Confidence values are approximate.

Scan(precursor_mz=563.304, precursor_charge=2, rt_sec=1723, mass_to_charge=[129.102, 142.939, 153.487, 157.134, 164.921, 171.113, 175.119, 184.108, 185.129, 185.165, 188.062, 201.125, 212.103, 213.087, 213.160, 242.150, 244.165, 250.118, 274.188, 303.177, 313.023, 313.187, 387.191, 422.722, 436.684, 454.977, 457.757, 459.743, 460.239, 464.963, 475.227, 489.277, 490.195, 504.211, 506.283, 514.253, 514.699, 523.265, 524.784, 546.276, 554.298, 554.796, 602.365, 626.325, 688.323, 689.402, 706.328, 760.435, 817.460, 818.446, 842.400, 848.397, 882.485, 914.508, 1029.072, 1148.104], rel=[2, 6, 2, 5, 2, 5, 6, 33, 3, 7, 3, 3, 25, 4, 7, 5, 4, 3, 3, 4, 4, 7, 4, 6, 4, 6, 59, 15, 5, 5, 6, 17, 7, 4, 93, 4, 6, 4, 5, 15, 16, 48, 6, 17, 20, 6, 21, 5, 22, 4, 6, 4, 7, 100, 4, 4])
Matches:
1) NPPGASISQVR, very high
Share of listed intensity explained: 63%
Organism: Homo sapiens
Identified fragments: 175.119 = y1, 184.108 = a2, 201.125 = internal SI, 212.103 = b2, 274.188 = y2, 457.757 = y9++, 489.277 = y4, 506.283 = y10++, 554.298 = precursor-H2O++, 554.796 = precursor-NH3++, 602.365 = y5, 689.402 = y6, 760.435 = y7, 817.460 = y8, 914.508 = y9

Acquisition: The sample was obtained from Homo sapiens. The fragmentation method was HCD.